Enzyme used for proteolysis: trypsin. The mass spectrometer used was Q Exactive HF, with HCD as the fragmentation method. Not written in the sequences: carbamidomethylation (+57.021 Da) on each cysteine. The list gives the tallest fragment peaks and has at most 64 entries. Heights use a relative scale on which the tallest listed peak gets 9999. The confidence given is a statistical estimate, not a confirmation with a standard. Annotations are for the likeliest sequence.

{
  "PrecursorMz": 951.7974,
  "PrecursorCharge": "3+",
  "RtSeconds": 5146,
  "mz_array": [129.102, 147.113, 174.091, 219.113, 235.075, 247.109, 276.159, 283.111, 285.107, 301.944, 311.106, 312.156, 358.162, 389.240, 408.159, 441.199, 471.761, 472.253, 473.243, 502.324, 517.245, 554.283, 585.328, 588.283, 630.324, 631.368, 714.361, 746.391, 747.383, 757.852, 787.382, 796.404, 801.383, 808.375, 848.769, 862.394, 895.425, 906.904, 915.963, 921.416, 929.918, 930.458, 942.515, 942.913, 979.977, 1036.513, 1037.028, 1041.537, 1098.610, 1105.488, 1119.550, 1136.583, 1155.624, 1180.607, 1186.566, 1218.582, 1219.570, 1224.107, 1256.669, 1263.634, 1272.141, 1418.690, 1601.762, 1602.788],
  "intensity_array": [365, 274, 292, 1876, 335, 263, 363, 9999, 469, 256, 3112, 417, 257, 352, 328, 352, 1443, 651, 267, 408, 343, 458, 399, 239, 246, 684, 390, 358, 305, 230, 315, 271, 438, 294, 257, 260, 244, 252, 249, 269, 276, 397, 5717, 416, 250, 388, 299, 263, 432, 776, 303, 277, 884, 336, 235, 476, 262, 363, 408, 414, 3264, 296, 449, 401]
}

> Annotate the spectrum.
129.102 y1-H2O, 147.113 y1, 247.109 b2-CH4SO, 276.159 y2, 283.111 a2, 311.106 b2, 312.156 internal PVD, 358.162 internal DEL, 389.240 y3, 408.159 b3, 441.199 internal PVDE, 471.761 y8++, 502.324 y4, 554.283 internal PVDEL, 585.328 internal PSSSLL, 631.368 y5, 746.391 y6, 895.425 b8, 906.904 b17++, 930.458 parent-CH4SO+++, 942.515 y8, 979.977 y18++, 1036.513 y19++, 1098.610 y10, 1136.583 y21++, 1155.624 y11, 1256.669 y12, 1263.634 y24-NH3++, 1272.141 y24++

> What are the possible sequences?
M[+15.9949]YPSSSLLENKDDTTGGVPVDELIEK
Probability: 99%

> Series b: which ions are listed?
b2, b3, b8 and b17.

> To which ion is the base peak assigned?
What appears at m/z 283.111 is a2, namely the first 2 residues (MY), charge 1+, minus CO.

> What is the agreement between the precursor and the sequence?
Referenced to the computed m/z of 951.7952, the error is +2.3 ppm.